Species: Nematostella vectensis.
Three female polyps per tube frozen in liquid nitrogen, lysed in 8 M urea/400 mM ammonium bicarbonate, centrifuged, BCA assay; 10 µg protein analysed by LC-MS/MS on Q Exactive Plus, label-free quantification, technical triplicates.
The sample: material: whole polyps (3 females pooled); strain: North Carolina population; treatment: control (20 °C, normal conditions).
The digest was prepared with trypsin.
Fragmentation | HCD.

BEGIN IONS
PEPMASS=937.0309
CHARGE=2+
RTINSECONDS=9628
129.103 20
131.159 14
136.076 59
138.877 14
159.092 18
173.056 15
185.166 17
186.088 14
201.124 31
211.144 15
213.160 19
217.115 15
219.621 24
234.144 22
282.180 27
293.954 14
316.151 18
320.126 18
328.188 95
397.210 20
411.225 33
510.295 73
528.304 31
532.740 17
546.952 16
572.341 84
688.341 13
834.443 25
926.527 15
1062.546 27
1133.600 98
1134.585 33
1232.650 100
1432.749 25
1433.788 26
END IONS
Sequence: VLDLSIVADLFDGPALSK
Confidence: confident
Could also be: none found
PTMs: none | Theoretical neutral mass: 1872.0244 Da | Error: +12.2 ppm | Cleavages seen: 11 of 17 | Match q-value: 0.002 | Protein: Fumarylacetoacetase (NEMVEDRAFT_v1g241460, A7RY01) | Position in protein: 40-57 | Protein's organism: Nematostella vectensis | Neutral mass: 1872.047 Da | Order not shown by the fragments: V1-L2, F11-D12, G13-L16, S17-K18
Peak assignments: 129.103 y1-18 | 173.056 int(DG) | 185.166 a2 | 201.124 int(LS) | 213.160 b2 | 217.115 y2-17 | 234.144 y2 | 282.180 int(PAL) | 316.151 int(DLS) | 320.126 int(FDG) | 328.188 b3 | 510.295 b5-18 | 528.304 b5 | 572.341 y6 | 834.443 y8 | 926.527 b9 | 1062.546 y10 | 1133.600 y11 | 1232.650 y12 | 1432.749 y14